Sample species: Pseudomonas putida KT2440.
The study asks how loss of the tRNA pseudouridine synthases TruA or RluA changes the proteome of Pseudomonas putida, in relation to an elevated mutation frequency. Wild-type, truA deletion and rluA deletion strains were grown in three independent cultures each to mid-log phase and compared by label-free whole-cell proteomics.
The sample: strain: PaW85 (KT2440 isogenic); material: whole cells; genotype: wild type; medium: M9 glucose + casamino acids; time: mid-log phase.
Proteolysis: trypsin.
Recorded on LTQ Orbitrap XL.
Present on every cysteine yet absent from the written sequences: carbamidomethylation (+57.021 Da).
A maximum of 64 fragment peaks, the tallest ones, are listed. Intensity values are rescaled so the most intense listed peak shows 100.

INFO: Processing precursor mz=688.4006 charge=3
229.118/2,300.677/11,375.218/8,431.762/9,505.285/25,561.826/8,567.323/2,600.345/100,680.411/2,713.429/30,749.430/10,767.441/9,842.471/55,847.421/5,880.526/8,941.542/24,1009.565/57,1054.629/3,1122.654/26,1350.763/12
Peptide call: RLPAELSLELVEIPLNTR - 98%
Elemental formula: C92H159N25O28
Error: +0.6 ppm
Bonds covered: 9 of 17
Protein match: Ribosomal RNA large subunit methyltransferase H (rlmH, Q88DL7)
Species: Pseudomonas putida
Observed mass: 2062.180 Da
Annotated peaks: 229.118 (int VE), 300.677 (y5(2+)), 375.218 (b7-18(2+)), 431.762 (b8-18(2+)), 505.285 (b9(2+)), 561.826 (b10(2+)), 567.323 (b5), 600.345 (y5), 680.411 (b6), 713.429 (y6), 749.430 (b7-18), 767.441 (b7), 842.471 (y7), 880.526 (b8), 941.542 (y8), 1009.565 (b9), 1054.629 (y9), 1122.654 (b10), 1350.763 (b12)